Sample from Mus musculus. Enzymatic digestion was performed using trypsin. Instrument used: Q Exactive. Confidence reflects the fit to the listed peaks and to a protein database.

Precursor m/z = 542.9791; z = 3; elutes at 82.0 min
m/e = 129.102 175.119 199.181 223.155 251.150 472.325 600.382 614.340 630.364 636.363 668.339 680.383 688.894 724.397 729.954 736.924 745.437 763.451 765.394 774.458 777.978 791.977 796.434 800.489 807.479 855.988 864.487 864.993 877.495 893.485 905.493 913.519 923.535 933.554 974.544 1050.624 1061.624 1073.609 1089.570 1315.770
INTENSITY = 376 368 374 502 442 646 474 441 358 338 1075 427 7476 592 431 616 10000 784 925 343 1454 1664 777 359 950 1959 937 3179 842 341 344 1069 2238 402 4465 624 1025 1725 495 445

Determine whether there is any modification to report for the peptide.
No, none.

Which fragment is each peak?
y1+ +R	175.119
y4+ +ALL	472.325
y5+ +Q	600.382
y6+ +Y	763.451
y7+ +N	877.495
y8+ +P	974.544
y9+ +V	1073.609
y11++ +FR	688.894
y12++ +L	745.437
b2+ +HL	251.150
b7+	864.487
y11-NH3++	680.383
y12-NH3++	736.924
b5-NH3+	636.363
a2+	223.155

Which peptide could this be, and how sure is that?
  HLFRVPNYQALLR (prob. 99%)

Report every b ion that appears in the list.
b2 and b7.

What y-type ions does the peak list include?
y1, y4, y5, y6, y7, y8, y9, y11 and y12.